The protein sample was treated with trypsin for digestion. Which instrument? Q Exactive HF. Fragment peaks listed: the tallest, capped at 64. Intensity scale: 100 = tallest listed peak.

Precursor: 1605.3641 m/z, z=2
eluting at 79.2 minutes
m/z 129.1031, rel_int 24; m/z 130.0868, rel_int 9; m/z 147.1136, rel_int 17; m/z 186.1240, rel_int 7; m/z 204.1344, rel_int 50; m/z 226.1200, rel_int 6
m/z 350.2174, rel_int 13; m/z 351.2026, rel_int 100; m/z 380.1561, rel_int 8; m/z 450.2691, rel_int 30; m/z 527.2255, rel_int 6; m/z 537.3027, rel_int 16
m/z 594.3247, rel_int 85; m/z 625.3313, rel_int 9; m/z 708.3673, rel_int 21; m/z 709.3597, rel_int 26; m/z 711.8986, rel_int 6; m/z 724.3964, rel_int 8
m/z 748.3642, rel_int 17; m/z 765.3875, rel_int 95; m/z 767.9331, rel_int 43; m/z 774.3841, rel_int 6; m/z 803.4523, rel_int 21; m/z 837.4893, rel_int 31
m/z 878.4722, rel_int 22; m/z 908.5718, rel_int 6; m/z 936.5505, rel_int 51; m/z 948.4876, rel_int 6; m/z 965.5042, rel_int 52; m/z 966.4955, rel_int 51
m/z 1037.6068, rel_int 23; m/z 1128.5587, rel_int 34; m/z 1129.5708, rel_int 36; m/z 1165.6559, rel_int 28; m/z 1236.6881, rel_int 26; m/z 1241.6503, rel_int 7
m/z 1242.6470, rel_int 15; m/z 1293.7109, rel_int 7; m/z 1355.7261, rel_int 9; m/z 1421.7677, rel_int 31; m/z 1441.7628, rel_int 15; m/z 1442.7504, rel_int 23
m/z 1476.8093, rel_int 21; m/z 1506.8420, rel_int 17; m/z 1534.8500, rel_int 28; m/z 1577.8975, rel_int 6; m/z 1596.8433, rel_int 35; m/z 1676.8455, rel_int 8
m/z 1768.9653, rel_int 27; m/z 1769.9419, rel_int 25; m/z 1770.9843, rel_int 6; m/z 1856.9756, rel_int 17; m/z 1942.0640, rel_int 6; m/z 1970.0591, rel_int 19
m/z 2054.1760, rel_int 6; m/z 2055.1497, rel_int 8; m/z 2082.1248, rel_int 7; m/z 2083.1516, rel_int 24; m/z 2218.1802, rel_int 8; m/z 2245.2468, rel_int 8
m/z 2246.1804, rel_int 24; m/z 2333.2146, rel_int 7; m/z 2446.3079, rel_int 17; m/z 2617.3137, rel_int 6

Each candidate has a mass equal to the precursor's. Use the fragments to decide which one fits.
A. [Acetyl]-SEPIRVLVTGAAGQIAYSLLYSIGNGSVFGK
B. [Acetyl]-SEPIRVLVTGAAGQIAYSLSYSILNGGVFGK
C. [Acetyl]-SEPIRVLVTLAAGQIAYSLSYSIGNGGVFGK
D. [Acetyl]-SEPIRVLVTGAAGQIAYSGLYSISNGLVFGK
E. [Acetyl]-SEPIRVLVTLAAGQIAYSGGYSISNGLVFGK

A, [Acetyl]-SEPIRVLVTGAAGQIAYSLLYSIGNGSVFGK. For the b and y ions, the match counts are 27 for A, 19 for B, 9 for C, 18 for D and 10 for E.

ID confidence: 99%
Fragment matches: y1-H2O (129.1031); y1-NH3 (130.0868); y1 (147.1136); y2-H2O (186.1240); y2 (204.1344); y3 (351.2026); y4 (450.2691); y5 (537.3027); y6 (594.3247); b5 (625.3313); y7 (708.3673); b6 (724.3964); y8-NH3 (748.3642); y8 (765.3875); b15++ (767.9331); b16++ (803.4523); b7 (837.4893); y9 (878.4722); b8 (936.5505); y10-NH3 (948.4876); y10 (965.5042); b9 (1037.6068); y11 (1128.5587); y11 isotope (1129.5708); b11 (1165.6559); b12 (1236.6881); y12 (1241.6503); b13 (1293.7109); b14 (1421.7677); y14 (1441.7628); b15 (1534.8500); prec-NH3++ (1596.8433); b17 (1768.9653); b21 (2245.2468)